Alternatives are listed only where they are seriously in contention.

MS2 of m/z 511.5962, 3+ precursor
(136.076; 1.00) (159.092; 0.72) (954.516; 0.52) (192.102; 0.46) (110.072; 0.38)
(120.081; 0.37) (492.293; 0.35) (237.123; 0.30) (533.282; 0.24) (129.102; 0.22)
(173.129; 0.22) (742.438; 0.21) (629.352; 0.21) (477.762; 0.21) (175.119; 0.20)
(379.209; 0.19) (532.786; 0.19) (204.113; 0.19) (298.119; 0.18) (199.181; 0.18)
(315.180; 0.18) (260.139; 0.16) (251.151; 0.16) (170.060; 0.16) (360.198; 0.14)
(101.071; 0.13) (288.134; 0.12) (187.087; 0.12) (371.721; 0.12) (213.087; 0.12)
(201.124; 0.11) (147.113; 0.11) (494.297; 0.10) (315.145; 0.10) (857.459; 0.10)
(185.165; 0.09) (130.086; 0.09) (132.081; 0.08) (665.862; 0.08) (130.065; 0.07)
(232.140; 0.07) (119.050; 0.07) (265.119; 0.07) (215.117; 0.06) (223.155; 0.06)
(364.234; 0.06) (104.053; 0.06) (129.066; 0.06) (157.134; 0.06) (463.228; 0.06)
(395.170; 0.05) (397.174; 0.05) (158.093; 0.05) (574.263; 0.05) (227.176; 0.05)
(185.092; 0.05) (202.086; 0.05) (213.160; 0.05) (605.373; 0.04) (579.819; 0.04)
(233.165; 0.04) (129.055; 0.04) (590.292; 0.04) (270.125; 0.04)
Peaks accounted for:
Q immonium	101.071
H immonium	110.072
F immonium	120.081
Y immonium	136.076
y1-NH3	158.093
W immonium	159.092
y1	175.119
PD-CO internal	185.092
PD internal	213.087
y2-NH3	215.117
IH-CO internal	223.155
y2	232.140
a2	237.123
IH internal	251.151
TW-CO internal	260.139
b2	265.119
TW-H2O internal	270.125
TW internal	288.134
WQ internal	315.145
y5++	315.180
IHL internal	364.234
y6++	371.721
y3	379.209
PDIH internal	463.228
y8++	477.762
y4	492.293
y9-H2O++	532.786
y9-NH3++	533.282
y5	629.352
y6	742.438
y7	857.459
y8	954.516
Best hit: YTWQPDIHLFGR, 99%
Error: +6.2 ppm | Matched intensity: 67% | Bond coverage: 9 of 11 | Stretches of unproven order: Y1-T2, W3-Q4

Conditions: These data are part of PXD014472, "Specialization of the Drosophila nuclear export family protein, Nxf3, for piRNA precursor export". Sample: Drosophila melanogaster. The peptides result from digestion with trypsin. For these measurements the instrument was Q Exactive HF and fragmentation was done by HCD.